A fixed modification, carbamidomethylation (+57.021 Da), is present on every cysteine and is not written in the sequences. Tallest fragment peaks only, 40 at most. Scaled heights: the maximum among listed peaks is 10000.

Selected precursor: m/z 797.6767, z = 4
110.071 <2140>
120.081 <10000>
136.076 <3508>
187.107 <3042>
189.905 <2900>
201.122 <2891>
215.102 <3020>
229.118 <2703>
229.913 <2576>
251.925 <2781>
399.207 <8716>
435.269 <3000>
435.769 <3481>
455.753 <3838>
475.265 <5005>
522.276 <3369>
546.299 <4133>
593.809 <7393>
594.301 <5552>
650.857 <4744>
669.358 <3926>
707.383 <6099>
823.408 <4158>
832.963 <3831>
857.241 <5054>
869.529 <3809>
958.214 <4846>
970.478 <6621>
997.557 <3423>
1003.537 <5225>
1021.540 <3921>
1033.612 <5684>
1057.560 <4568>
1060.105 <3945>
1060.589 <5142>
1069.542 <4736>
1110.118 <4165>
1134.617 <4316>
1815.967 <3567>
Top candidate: IRDHFQLFELLLSQHQLVFNYATQAR
Match probability: 0.90
Other contenders: none close
Molecular formula: C147H223N41O39
Monoisotopic mass: 3186.6727 Da
Mass error: +1.6 ppm
Matched intensity: 47%
Bonds covered: 12 of 25
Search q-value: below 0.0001
From protein: Eukaryotic translation initiation factor 3 subunit M (TGME49_217820, A0A125YQV0)
Organism: Toxoplasma gondii
Neutral mass: 3186.678 Da
What each peak is:
110.071 <2140> [imm(H)]
120.081 <10000> [imm(F)]
136.076 <3508> [imm(Y)]
187.107 <3042> [?]
189.905 <2900> [?]
201.122 <2891> [LS internal]
215.102 <3020> [?]
229.118 <2703> [?]
229.913 <2576> [?]
251.925 <2781> [?]
399.207 <8716> [b6++]
435.269 <3000> [?]
435.769 <3481> [?]
455.753 <3838> [b7++]
475.265 <5005> [y4+]
522.276 <3369> [b4+]
546.299 <4133> [y5+]
593.809 <7393> [b9++]
594.301 <5552> [?]
650.857 <4744> [?]
669.358 <3926> [b5+]
707.383 <6099> [?]
823.408 <4158> [y7+]
832.963 <3831> [?]
857.241 <5054> [?]
869.529 <3809> [?]
958.214 <4846> [?]
970.478 <6621> [y8+]
997.557 <3423> [?]
1003.537 <5225> [b16++]
1021.540 <3921> [?]
1033.612 <5684> [?]
1057.560 <4568> [b8+]
1060.105 <3945> [?]
1060.589 <5142> [?]
1069.542 <4736> [y9+]
1110.118 <4165> [?]
1134.617 <4316> [?]
1815.967 <3567> [?]

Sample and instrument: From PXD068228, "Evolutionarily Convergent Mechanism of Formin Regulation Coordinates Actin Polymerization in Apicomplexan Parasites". Sample: Toxoplasma gondii ME49. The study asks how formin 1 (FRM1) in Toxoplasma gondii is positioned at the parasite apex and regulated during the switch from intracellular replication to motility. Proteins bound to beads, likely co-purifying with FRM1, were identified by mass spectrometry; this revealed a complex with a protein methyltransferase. Experimental condition: strain: ME49; extract: in-gel tryptic digest. The digesting enzyme was trypsin. Instrument for these spectra: Orbitrap Eclipse.